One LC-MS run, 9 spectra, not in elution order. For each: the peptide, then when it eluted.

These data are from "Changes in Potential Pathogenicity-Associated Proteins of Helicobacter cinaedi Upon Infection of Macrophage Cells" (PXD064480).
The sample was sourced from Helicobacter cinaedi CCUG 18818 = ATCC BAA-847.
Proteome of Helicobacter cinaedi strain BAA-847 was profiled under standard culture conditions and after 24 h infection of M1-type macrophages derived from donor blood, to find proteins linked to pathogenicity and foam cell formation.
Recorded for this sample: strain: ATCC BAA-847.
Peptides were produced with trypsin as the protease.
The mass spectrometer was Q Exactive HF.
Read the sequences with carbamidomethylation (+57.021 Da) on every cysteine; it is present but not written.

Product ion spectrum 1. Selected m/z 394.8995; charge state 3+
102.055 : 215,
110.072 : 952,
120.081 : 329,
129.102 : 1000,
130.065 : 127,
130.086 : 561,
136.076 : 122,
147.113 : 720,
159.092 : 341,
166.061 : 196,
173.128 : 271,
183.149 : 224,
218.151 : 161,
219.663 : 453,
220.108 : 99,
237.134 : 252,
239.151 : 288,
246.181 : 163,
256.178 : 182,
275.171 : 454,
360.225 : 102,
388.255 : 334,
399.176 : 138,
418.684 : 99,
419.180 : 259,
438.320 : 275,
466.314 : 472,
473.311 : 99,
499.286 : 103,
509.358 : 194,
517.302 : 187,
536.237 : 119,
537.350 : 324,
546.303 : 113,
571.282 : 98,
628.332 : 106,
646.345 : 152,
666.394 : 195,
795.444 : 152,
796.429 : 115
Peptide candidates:
* VRPIAEELGAK [firm]
Peak labels: 147.113 = y1 +K | 218.151 = y2 +A | 275.171 = y3 +G | 388.255 = y4 +L | 517.302 = y5 +E | 646.345 = y6 +E | 256.178 = b2 +VR | 466.314 = b4 +PI | 537.350 = b5 +A | 666.394 = b6 +E | 795.444 = b7 +E | 129.102 = y1-18 | 130.086 = y1-17 | 499.286 = y5-18 | 628.332 = y6-18 | 239.151 = b2-17 | 438.320 = a4 | 509.358 = a5 | 102.055 = immonium E
Recorded at 48.4 min

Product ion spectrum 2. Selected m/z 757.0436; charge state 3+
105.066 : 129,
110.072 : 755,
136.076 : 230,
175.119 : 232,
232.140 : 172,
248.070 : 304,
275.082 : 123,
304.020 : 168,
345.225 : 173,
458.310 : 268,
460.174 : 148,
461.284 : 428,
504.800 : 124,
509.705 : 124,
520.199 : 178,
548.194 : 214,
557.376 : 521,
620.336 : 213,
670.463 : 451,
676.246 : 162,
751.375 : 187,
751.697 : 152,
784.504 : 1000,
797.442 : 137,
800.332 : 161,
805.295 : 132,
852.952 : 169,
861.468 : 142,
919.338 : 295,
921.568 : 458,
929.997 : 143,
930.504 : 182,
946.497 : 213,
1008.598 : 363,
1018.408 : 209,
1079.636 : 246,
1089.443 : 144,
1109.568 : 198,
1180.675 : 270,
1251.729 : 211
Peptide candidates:
* SCYHQENVATASHNIVILGR [firm]
Peak labels: 175.119 = y1 +R | 232.140 = y2 +G | 345.225 = y3 +L | 458.310 = y4 +I | 557.376 = y5 +V | 670.463 = y6 +I | 784.504 = y7 +N | 921.568 = y8 +H | 461.284 = y8^2+ | 1008.598 = y9 +S | 504.800 = y9^2+ | 1079.636 = y10 +A | 1180.675 = y11 +T | 1251.729 = y12 +A | 797.442 = y15^2+ +ENV | 861.468 = y16^2+ +Q | 929.997 = y17^2+ +H | 620.336 = y17^3+ | 248.070 = b2 +SC | 548.194 = b4 +YH | 676.246 = b5 +Q | 805.295 = b6 +E | 919.338 = b7 +N | 460.174 = b7^2+ | 1018.408 = b8 +V | 509.705 = b8^2+ | 1089.443 = b9 +A | 800.332 = b14^2+ | 852.952 = y16-17^2+ | 520.199 = a4 | 751.375 = precursor-17^3+ | 110.072 = immonium H | 136.076 = immonium Y | 930.504 = y17^2+ M+1
Recorded at 63.6 min

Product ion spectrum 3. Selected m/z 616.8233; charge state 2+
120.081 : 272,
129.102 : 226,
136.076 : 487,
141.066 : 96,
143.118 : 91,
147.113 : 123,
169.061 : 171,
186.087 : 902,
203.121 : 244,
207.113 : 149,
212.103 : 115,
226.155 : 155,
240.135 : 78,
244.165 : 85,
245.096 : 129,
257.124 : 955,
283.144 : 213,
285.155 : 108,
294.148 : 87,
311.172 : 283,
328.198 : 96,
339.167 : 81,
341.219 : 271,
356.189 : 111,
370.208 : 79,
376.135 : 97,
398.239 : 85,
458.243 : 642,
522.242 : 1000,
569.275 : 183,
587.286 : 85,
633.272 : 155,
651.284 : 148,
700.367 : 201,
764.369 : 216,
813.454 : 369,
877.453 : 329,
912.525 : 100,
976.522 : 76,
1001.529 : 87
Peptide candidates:
* ANAVLLEPMM(ox)K [good]
* ANAVLLEPM(ox)MK [speculative]
The doubt is over which residue is modified.
Peak labels under the best match: 147.113 = y1 +K | 294.148 = y2 +M(ox) | 522.242 = y4 +PM | 651.284 = y5 +E | 764.369 = y6 +L | 877.453 = y7 +L | 976.522 = y8 +V | 186.087 = b2 +AN | 257.124 = b3 +A | 356.189 = b4 +V | 129.102 = y1-18 | 458.243 = y4-64 | 587.286 = y5-64 | 633.272 = y5-18 | 700.367 = y6-64 | 813.454 = y7-64 | 912.525 = y8-64 | 169.061 = b2-17 | 339.167 = b4-17 | 328.198 = a4 | 285.155 = int(NAV) | 376.135 = int(PMM(ox)) | 398.239 = int(NAVL)
Recorded at 72.8 min

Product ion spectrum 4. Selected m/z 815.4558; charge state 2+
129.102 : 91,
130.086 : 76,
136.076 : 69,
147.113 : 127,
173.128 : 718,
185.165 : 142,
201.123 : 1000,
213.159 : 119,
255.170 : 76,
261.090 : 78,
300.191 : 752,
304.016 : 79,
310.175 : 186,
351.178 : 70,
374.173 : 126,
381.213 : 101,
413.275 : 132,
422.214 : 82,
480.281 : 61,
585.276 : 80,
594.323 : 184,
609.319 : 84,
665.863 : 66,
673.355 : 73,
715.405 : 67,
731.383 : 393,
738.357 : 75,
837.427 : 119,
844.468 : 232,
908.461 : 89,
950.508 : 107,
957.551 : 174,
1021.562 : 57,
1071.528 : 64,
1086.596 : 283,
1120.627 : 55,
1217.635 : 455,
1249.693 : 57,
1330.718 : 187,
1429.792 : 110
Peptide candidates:
* TVVIMELIHNVAYK [firm]
Peak labels: 147.113 = y1 +K | 310.175 = y2 +Y | 381.213 = y3 +A | 480.281 = y4 +V | 594.323 = y5 +N | 731.383 = y6 +H | 844.468 = y7 +I | 957.551 = y8 +L | 1086.596 = y9 +E | 1217.635 = y10 +M | 609.319 = y10^2+ | 1330.718 = y11 +I | 665.863 = y11^2+ | 1429.792 = y12 +V | 201.123 = b2 +TV | 300.191 = b3 +V | 413.275 = b4 +I | 673.355 = b6 +ME | 1249.693 = b11 | 129.102 = y1-18 | 130.086 = y1-17 | 173.128 = a2 | 185.165 = int(VI-28) | 213.159 = int(VI) | 261.090 = int(ME) | 351.178 = int(HNV) | 374.173 = int(IME) | 422.214 = int(HNVA) | 136.076 = immonium Y
Recorded at 113.7 min

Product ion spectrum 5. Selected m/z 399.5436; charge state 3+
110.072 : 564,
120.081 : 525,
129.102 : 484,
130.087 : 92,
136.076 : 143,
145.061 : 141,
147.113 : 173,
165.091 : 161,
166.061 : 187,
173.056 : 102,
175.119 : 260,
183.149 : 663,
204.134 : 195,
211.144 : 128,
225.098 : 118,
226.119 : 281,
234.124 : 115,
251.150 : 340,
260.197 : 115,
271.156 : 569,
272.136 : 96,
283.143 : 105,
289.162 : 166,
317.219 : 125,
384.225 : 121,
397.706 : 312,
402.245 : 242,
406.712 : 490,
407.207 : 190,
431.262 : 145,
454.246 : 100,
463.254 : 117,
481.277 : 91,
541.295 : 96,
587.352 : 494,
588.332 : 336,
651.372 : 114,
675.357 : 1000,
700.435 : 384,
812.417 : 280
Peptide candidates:
* DGVIHSWLNR [firm]
Peak labels: 175.119 = y1 +R | 289.162 = y2 +N | 402.245 = y3 +L | 675.357 = y5 +SW | 812.417 = y6 +H | 406.712 = y6^2+ | 463.254 = y7^2+ +I | 541.295 = y9^2+ +GV | 173.056 = b2 +DG | 272.136 = y2-17 | 397.706 = y6-18^2+ | 454.246 = y7-18^2+ | 145.061 = a2 | 225.098 = int(HS) | 251.150 = int(IH) | 110.072 = immonium H
Recorded at 79.8 min

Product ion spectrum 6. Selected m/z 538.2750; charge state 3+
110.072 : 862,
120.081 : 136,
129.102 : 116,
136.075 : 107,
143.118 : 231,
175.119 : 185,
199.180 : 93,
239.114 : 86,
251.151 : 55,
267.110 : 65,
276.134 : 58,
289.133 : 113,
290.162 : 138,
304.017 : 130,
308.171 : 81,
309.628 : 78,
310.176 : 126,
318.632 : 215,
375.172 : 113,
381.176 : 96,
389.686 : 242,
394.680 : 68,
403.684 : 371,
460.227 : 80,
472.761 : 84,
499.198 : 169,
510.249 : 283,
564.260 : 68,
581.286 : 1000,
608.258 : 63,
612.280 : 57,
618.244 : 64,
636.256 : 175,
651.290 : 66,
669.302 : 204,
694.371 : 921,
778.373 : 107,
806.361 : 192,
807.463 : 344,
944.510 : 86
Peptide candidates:
* GIHTMEHLIAGFMR [firm]
Peak labels: 175.119 = y1 +R | 510.249 = y4 +GFM | 581.286 = y5 +A | 694.371 = y6 +I | 944.510 = y8 +HL | 472.761 = y8^2+ | 308.171 = b3 +GIH | 669.302 = b6 +TME | 806.361 = b7 +H | 403.684 = b7^2+ | 460.227 = b8^2+ +L | 289.133 = y2-17 | 564.260 = y5-17 | 290.162 = b3-18 | 651.290 = b6-18 | 394.680 = b7-18^2+ | 143.118 = a2 | 239.114 = int(HT) | 251.151 = int(IH) | 267.110 = int(EH) | 276.134 = int(AGF) | 499.198 = int(HTME) | 110.072 = immonium H | 120.081 = immonium F
Recorded at 101.0 min

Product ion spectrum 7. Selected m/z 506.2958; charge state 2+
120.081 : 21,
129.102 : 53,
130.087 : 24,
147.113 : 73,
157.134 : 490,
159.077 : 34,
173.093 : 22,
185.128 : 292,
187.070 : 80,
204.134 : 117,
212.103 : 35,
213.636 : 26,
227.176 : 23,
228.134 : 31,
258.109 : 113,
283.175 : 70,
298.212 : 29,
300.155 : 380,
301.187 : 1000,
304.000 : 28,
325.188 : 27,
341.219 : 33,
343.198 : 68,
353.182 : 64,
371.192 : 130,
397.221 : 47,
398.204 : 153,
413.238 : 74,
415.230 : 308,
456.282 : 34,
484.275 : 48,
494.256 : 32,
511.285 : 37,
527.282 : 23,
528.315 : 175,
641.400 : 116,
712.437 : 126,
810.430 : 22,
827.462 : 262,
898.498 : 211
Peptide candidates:
* IADALLNPGK [firm]
Peak labels: 147.113 = y1 +K | 204.134 = y2 +G | 301.187 = y3 +P | 415.230 = y4 +N | 528.315 = y5 +L | 641.400 = y6 +L | 712.437 = y7 +A | 827.462 = y8 +D | 898.498 = y9 +A | 185.128 = b2 +IA | 300.155 = b3 +D | 371.192 = b4 +A | 484.275 = b5 +L | 129.102 = y1-18 | 130.087 = y1-17 | 283.175 = y3-18 | 397.221 = y4-18 | 398.204 = y4-17 | 511.285 = y5-17 | 810.430 = y8-17 | 353.182 = b4-18 | 157.134 = a2 | 343.198 = a4 | 456.282 = a5 | 159.077 = int(AD-28) | 187.070 = int(AD) | 212.103 = int(NP) | 227.176 = int(LL) | 228.134 = int(LN) | 258.109 = int(ADA) | 298.212 = int(ALL) | 325.188 = int(LNP) | 341.219 = int(LLN) | 413.238 = int(DALL)
Recorded at 65.1 min

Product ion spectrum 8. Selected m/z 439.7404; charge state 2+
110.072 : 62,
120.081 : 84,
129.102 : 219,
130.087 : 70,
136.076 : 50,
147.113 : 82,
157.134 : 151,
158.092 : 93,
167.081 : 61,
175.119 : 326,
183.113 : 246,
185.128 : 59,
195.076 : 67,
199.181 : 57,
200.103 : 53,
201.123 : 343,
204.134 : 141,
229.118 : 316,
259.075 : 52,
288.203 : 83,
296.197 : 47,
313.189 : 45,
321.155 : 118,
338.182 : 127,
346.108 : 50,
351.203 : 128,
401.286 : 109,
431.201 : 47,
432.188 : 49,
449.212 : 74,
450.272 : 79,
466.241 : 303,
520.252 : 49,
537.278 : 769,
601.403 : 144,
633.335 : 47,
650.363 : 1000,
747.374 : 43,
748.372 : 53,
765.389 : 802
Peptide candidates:
* LDLAQYR [firm]
Peak labels: 175.119 = y1 +R | 338.182 = y2 +Y | 466.241 = y3 +Q | 537.278 = y4 +A | 650.363 = y5 +L | 765.389 = y6 +D | 229.118 = b2 +LD | 158.092 = y1-17 | 321.155 = y2-17 | 449.212 = y3-17 | 520.252 = y4-17 | 633.335 = y5-17 | 747.374 = y6-18 | 201.123 = a2 | 157.134 = int(LA-28) | 185.128 = int(LA) | 200.103 = int(AQ) | 313.189 = int(LAQ) | 136.076 = immonium Y
Recorded at 62.4 min

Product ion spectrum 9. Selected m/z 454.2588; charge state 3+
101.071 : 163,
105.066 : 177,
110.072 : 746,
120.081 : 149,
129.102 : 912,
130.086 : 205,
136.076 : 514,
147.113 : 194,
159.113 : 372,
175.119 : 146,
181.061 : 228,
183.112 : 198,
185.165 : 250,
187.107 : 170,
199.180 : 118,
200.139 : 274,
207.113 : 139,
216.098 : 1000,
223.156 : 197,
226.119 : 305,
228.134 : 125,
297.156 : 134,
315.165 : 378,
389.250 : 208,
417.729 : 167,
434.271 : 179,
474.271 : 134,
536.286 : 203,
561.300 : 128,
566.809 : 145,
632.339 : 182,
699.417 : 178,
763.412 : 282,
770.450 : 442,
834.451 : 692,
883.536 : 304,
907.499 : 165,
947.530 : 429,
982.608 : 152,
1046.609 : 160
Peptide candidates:
* VSQVIANIM(ox)NKK [firm]
Peak labels: 147.113 = y1 +K | 389.250 = y3 +NK | 536.286 = y4 +M(ox) | 763.412 = y6 +NI | 834.451 = y7 +A | 417.729 = y7^2+ | 947.530 = y8 +I | 474.271 = y8^2+ | 1046.609 = y9 +V | 187.107 = b2 +VS | 315.165 = b3 +Q | 129.102 = y1-18 | 130.086 = y1-17 | 632.339 = y5-17 | 699.417 = y6-64 | 770.450 = y7-64 | 883.536 = y8-64 | 982.608 = y9-64 | 297.156 = b3-18 | 159.113 = a2 | 101.071 = immonium Q
Recorded at 43.9 min